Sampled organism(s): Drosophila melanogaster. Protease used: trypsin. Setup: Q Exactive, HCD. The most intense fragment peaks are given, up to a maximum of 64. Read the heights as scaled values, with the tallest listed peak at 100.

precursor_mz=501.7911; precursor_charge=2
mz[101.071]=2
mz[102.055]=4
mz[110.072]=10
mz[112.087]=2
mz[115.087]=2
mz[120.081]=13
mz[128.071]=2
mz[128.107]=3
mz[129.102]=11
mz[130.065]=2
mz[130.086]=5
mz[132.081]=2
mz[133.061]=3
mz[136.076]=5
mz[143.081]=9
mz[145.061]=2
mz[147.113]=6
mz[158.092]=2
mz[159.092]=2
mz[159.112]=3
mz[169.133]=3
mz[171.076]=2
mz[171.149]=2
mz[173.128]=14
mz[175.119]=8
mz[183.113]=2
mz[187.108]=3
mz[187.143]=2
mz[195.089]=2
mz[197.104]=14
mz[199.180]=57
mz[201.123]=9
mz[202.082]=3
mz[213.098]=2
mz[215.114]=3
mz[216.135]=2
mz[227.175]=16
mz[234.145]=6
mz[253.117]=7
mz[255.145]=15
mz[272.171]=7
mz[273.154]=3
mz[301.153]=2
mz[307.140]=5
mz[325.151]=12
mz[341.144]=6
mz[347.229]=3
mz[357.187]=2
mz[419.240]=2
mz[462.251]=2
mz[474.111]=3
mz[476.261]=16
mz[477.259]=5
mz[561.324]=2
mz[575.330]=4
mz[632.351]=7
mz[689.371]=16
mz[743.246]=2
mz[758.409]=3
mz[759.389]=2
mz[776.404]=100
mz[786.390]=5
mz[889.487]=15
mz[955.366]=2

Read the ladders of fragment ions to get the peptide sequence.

For precursor m/z 501.7911 and charge 2+: neutral mass 1001.568 Da.

y ladder, read from the C-terminal end, beginning with water plus a proton (19.018):
y1 175.119: +156.101 = R
y2 272.171: +97.052 = P
y3 419.240: +147.069 = F
y4 476.261: +57.021 = G
y5 575.330: +99.069 = V
y6 632.351: +57.021 = G
y7 689.371: +57.020 = G
y8 776.404: +87.033 = S
y9 889.487: +113.083 = L/I
What remains between the final y ion and the whole peptide (MH+)? 113.09 = L/I

So the match is ILSGGVGFPR, and its mass works out to 1001.566 Da. The masses do not tell L from I, so that choice is not read from the ladders.

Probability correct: 0.99
Fragment annotation: 112.087: R-NH3 immonium, 120.081: F immonium, 145.061: int SG, 158.092: y1-NH3, 173.128: int LS-CO, 175.119: y1, 183.113: int LS-H2O, 199.180: a2, 201.123: int LS, 202.082: int SGG, 227.175: b2, 255.145: y2-NH3, 272.171: y2, 301.153: int SGGV, 419.240: y3, 476.261: y4, 575.330: y5, 632.351: y6, 689.371: y7, 776.404: y8, 889.487: y9